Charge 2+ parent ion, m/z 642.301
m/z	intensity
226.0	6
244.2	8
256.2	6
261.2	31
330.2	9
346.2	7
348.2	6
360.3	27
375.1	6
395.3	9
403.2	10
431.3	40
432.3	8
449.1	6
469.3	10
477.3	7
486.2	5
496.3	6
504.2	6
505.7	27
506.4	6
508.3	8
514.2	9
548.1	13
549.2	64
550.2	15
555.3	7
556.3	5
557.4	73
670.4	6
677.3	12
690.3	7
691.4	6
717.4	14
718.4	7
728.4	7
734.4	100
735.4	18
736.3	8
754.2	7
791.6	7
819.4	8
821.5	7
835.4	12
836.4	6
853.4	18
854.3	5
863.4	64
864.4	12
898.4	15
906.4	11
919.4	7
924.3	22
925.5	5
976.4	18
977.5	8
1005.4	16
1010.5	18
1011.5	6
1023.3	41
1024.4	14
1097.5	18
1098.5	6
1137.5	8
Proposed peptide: GESFEGM[Oxidation]VAVNK, firm
Modified residues: oxidation on M7; Formula: C54H86N14O20S; Monoisotopic mass: 1282.5864 Da; Backbone bonds with an ion: 10 of 11; Source protein: Cell wall hydrolase SleB domain-containing protein (B9G79_13640, A0A1Z3NAN1); Position in protein: 48-59; Species: Bdellovibrio bacteriovorus; Precursor neutral mass: 1282.587 Da
Peak labels: 244.2 = y2-NH3 | 256.2 = b3-H2O | 261.2 = y2 | 360.3 = y3 | 403.2 = b4-H2O | 431.3 = y4 | 505.7 = y9++ | 549.2 = y10++ | 550.2 = b5 | 677.3 = y6 | 717.4 = y7-NH3 | 718.4 = y7-NH3 13C | 734.4 = y7 | 735.4 = y7 13C | 754.2 = b7 | 835.4 = b8-H2O | 836.4 = b8-H2O 13C | 853.4 = b8 | 854.3 = b8 13C | 863.4 = y8 | 864.4 = y8 13C | 906.4 = b9-H2O | 924.3 = b9 | 1005.4 = b10-H2O | 1010.5 = y9 | 1011.5 = y9 13C | 1023.3 = b10 | 1024.4 = b10 13C | 1097.5 = y10 | 1098.5 = y10 13C | 1137.5 = b11

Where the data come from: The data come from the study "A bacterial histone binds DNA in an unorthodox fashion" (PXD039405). Sample details: organism: Bdellovibrio bacteriovorus; material: cells; extract: sucrose gradient top fraction (soluble cytosolic proteins); method: LTQ Orbitrap Velos, CID, 120 min stepped gradient. Enzymatic digestion was performed using trypsin. Fragment ions were generated by CID. Expect fragment mass errors of up to 0.5 m/z.